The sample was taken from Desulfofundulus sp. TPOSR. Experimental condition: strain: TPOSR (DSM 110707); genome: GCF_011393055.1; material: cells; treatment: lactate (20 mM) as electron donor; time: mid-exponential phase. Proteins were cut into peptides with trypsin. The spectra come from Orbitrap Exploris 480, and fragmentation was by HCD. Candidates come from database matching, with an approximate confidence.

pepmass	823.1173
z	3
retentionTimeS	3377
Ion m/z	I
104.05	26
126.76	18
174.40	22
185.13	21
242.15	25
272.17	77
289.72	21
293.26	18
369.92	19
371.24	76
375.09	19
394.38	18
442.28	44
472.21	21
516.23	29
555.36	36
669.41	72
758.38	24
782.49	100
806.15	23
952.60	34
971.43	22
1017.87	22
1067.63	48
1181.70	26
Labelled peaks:
272.17  y2 +PR
371.24  y3 +V
442.28  y4 +A
555.36  y5 +I
669.41  y6 +N
782.49  y7 +I
952.60  y9 +AV
1067.63  y10 +D
185.13  b2 +AL
516.23  b5 +DDT
242.15  internal LQ
104.05  M immonium
Assignment: ALDDTLQTMGIQLDAVINIAVPR [0.90]
Monoisotopic mass: 2466.3152 Da; Bond coverage: 10 of 22; Precursor neutral mass: 2466.330 Da